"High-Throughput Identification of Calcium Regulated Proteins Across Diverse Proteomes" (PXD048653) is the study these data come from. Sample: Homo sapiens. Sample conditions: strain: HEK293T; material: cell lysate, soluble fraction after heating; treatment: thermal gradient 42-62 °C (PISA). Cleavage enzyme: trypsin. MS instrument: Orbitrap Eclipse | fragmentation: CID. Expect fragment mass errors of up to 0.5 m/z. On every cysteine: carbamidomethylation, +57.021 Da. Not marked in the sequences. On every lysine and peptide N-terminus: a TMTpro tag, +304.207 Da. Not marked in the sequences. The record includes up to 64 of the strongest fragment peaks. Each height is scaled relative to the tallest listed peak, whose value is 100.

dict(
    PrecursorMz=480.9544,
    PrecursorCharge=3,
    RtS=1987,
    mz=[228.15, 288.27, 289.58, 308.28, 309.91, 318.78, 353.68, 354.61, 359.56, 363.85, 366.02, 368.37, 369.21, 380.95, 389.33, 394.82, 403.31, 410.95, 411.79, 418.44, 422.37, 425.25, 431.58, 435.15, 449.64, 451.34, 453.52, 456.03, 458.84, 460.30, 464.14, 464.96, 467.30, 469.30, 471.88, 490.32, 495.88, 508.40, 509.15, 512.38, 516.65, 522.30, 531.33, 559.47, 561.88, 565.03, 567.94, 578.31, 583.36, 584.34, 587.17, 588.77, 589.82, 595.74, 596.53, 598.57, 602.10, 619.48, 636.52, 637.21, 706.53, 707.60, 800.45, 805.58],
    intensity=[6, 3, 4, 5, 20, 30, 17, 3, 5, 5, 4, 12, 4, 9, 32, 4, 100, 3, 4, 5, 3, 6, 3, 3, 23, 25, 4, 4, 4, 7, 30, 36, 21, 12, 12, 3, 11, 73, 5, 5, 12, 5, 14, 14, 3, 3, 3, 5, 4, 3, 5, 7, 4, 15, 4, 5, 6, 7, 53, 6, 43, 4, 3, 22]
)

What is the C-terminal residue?
Lysine, i.e. K.

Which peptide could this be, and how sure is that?
ICQVQGK, 99%

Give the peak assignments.
403.31 → b4++
508.40 → y2
636.52 → y3
706.53 → b3
318.78 → y3++
451.34 → y1
805.58 → b4
467.30 → b5++
368.37 → y4++
495.88 → b6++
619.48 → y3-NH3
418.44 → b1
512.38 → y6++
707.60 → b3 iso1

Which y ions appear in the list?
y1, y2, y3, y4 and y6.